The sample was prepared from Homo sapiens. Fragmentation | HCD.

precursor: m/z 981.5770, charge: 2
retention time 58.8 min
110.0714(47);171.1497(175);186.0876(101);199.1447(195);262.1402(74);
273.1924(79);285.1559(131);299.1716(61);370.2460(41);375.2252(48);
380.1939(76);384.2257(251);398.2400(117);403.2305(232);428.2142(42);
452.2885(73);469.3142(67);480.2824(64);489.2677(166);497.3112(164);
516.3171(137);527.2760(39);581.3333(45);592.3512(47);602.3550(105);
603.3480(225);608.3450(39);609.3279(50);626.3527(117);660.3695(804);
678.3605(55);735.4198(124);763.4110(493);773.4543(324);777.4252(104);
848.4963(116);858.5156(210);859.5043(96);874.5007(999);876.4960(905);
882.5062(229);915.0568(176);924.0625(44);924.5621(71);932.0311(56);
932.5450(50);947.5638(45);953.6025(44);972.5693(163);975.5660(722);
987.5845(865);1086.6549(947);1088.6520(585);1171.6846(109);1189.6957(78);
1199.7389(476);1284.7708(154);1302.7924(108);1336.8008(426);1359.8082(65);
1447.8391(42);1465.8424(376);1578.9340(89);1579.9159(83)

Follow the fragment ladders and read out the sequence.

The precursor's neutral mass is 1961.139 Da, given m/z 981.5770 and charge 2+.

We read the y series from the C-terminus, starting from water plus a proton (19.018):
y? 403.2305: +384.2127 = a stretch that the mass alone does not identify
y? 516.3171: +113.0866 = L/I
y? 603.3480: +87.0309 = S
y? 660.3695: +57.0215 = G
y? 773.4543: +113.0848 = L/I
y? 874.5007: +101.0464 = T
y? 987.5845: +113.0838 = L/I
y? 1086.6549: +99.0704 = V
y? 1199.7389: +113.0840 = L/I
y? 1336.8008: +137.0619 = H
y? 1465.8424: +129.0416 = E
y? 1578.9340: +113.0916 = L/I
What remains between the final y ion and the whole peptide (MH+)? 383.21 = a stretch that the mass alone does not identify

b series, N-terminal end first, starting from the mass of a proton (1.007):
b2 199.1447: +198.1374 = a gap consistent with V + V
b4 384.2257: +185.0810 = possibly A + N, or G + Q (order not shown)
b5 497.3112: +113.0855 = L/I
b6 626.3527: +129.0415 = E
b7 763.4110: +137.0583 = H
b8 876.4960: +113.0850 = L/I
b9 975.5660: +99.0700 = V
b10 1088.6520: +113.0860 = L/I
b11 1189.6957: +101.0437 = T
b12 1302.7924: +113.0967 = L/I
b13 1359.8082: +57.0158 = G

Together the steps give [gap 198.1374][gap 185.0810]LEHLVLTLGSL[gap 384.2127], with each open stretch written as its mass. L is written for L/I.

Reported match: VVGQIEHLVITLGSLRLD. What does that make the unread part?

The gap of 198.1374 is VV, calculated 198.137.
The gap of 185.0810 is GQ, calculated 185.080.
The gap of 384.2127 is RLD, calculated 384.212.
Calculated mass 1961.131 Da; observed 1961.139 Da.

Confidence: 0.99
Annotation:
- 403.23: y3
- 516.32: y4
- 603.35: y5
- 660.37: y6
- 773.45: y7
- 874.50: y8
- 987.58: y9
- 1086.65: y10
- 1199.74: y11
- 1336.80: y12
- 1465.84: y13
- 1578.93: y14
- 882.51: y16^2+
- 199.14: b2
- 384.23: b4
- 497.31: b5
- 626.35: b6
- 763.41: b7
- 876.50: b8
- 975.57: b9
- 1088.65: b10
- 1189.70: b11
- 1302.79: b12
- 1359.81: b13
- 858.52: b16^2+
- 915.06: b17^2+
- 1447.84: y13-H2O
- 480.28: b5-NH3
- 608.35: b6-H2O
- 609.33: b6-NH3
- 1171.68: b11-H2O
- 1284.77: b12-H2O
- 171.15: a2
- 469.31: a5
- 735.42: a7
- 848.50: a8
- 947.56: a9
- 972.57: precursor-H2O^2+
- 186.09: int(GQ)
- 285.16: int(VGQ)
- 299.17: int(GQI)
- 380.19: int(IEH)
- 398.24: int(VGQI)
- 428.21: int(GQIE)
- 110.07: Imm-H